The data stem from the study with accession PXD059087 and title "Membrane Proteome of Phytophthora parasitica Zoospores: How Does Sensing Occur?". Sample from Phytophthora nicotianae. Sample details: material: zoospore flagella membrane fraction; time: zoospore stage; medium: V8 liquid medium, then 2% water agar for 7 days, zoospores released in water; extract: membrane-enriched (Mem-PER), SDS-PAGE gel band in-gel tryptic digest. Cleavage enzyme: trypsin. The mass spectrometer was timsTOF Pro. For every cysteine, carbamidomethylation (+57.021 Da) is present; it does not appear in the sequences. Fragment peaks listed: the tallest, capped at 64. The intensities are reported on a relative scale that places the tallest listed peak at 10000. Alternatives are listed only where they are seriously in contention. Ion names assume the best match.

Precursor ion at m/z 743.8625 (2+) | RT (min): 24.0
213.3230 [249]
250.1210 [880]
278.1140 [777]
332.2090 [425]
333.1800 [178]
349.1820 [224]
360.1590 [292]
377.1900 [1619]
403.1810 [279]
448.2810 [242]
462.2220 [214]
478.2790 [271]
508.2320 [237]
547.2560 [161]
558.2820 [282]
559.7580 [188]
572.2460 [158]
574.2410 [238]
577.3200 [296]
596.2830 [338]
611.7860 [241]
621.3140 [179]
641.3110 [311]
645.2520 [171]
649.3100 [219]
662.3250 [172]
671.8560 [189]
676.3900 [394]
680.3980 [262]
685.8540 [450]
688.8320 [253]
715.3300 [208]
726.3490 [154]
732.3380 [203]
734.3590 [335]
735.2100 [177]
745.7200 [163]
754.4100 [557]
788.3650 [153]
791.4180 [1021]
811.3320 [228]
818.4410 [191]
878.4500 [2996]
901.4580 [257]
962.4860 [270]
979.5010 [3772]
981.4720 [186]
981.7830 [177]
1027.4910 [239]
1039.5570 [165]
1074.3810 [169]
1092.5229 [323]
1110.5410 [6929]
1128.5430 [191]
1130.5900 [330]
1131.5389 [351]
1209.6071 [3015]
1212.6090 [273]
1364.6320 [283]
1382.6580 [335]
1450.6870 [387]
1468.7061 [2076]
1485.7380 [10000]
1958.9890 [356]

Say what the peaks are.
448.28: y4
577.32: y5
676.39: y6
791.42: y7
878.45: y8
979.50: y9
1110.54: y10
1209.61: y11
278.11: b2
811.33: b7
1092.52: y10-H2O
547.26: y10-NH3++
360.16: b3-NH3
250.12: a2
403.18: TSDV internal

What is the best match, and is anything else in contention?
NYVMTSDVELSTK
How sure: secure

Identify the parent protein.
Phosphatidylinositol 4-kinase beta (AM588_10008959, A0A0W8DPM3), residues 73 to 85 (not unique: other genes encoding it, 2).

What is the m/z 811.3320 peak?
m/z: 811.3320 | Ion: b7 | Description: the first 7 residues (NYVMTSD), charge 1+